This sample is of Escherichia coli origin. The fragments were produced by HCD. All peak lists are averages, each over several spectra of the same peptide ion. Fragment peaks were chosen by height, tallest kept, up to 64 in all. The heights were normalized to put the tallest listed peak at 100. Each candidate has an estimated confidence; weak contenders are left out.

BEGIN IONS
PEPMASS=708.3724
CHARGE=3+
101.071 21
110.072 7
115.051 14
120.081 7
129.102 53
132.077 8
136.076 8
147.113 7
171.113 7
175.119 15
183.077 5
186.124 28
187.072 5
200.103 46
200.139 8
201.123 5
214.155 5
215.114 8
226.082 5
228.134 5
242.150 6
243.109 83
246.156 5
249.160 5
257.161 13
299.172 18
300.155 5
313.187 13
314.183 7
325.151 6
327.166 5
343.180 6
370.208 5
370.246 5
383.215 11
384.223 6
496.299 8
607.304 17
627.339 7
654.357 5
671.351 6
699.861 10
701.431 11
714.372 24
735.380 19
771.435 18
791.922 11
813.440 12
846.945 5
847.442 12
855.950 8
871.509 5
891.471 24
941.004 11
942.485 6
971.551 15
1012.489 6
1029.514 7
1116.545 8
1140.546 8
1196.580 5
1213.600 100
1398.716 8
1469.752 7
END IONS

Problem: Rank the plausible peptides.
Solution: [Carbamyl]-AQVAQIAGKPSSEVSMIHAR, probability 99%

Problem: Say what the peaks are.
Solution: 101.071 [imm(Q)] | 110.072 [imm(H)] | 115.051 [b1] | 171.113 [int. VA] | 175.119 [y1] | 186.124 [int. GK] | 200.103 [int. AQ] | 200.139 [int. QV-CO] | 214.155 [int. QI-CO] | 215.114 [a2] | 226.082 [b2-NH3] | 228.134 [int. QV] | 242.150 [int. QI] | 243.109 [b2] | 246.156 [y2] | 257.161 [int. AGK] | 299.172 [int. QVA] | 313.187 [int. AQI] | 325.151 [b3-NH3] | 370.208 [int. QIAG] | 370.246 [int. IAGK] | 383.215 [y3] | 384.223 [int. AQIA] | 496.299 [y4] | 607.304 [y11++] | 627.339 [y5] | 654.357 [b6] | 671.351 [y12++] | 699.861 [y13++] | 714.372 [y6] | 735.380 [y14++] | 791.922 [y15++] | 813.440 [y7] | 846.945 [y16-H2O++] | 847.442 [y16-NH3++] | 855.950 [y16++] | 891.471 [y17++] | 941.004 [y18++] | 942.485 [y8] | 1012.489 [y9-NH3] | 1029.514 [y9] | 1116.545 [y10] | 1196.580 [y11-NH3] | 1213.600 [y11] | 1398.716 [y13] | 1469.752 [y14]